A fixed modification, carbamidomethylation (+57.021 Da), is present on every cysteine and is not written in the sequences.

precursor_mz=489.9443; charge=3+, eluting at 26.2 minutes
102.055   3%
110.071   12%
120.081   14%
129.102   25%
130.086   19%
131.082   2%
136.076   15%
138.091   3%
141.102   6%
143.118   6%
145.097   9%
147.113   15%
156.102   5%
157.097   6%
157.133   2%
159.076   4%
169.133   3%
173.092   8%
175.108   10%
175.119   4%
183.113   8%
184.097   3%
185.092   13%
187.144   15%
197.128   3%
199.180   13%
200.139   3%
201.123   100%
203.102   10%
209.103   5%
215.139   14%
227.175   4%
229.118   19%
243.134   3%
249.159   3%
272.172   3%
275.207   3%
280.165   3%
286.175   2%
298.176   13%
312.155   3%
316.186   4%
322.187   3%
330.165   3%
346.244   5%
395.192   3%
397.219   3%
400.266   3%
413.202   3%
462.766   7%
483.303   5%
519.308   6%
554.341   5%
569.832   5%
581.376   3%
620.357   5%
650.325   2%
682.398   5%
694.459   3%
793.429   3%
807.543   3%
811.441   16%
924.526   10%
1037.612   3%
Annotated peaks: 102.055 is imm. E | 110.071 is imm. H | 129.102 is y_1-H2O | 130.086 is y_1-NH3 | 147.113 is y_1 | 175.108 is int. TT-CO | 185.092 is int. TT-H2O | 187.144 is int. LT-CO | 197.128 is int. LT-H2O | 199.180 is int. LI-CO | 200.139 is int. AK | 201.123 is a_2 | 203.102 is int. TT | 209.103 is int. AH | 215.139 is int. LT | 227.175 is int. LI | 229.118 is b_2 | 243.134 is int. IE | 275.207 is y_2 | 298.176 is int. LTT-H2O | 312.155 is b_3-H2O | 316.186 is int. LTT | 330.165 is b_3 | 346.244 is y_3 | 397.219 is y_7-H2O++ | 413.202 is b_4-H2O | 462.766 is y_8++ | 483.303 is y_4 | 519.308 is y_9++ | 554.341 is y_5 | 569.832 is y_10++ | 620.357 is y_11++ | 682.398 is y_6 | 793.429 is y_7-H2O | 811.441 is y_7 | 924.526 is y_8 | 1037.612 is y_9
Candidate: DLTTLIEQAHAKK
Probability correct: 99%
Modifications: none; Precursor mass error: +1.2 ppm; Backbone bonds with an ion: 11 of 12; Protein: Glycine dehydrogenase (decarboxylating) (gcvP, B6ES35); Taxon: Aliivibrio salmonicida; Neutral mass: 1466.811 Da

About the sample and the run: The specimen is from Aliivibrio salmonicida LFI1238. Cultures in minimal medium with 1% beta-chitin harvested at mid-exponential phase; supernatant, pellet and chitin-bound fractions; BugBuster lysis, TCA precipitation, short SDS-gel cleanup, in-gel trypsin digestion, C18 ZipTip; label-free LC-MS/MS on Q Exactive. Recorded for this sample: strain: LFI1238; medium: minimal medium with 1% beta-chitin as sole carbon source; time: mid-exponential phase. Proteins were subjected to digestion with trypsin. Fragment spectra were generated by HCD and measured on Q Exactive.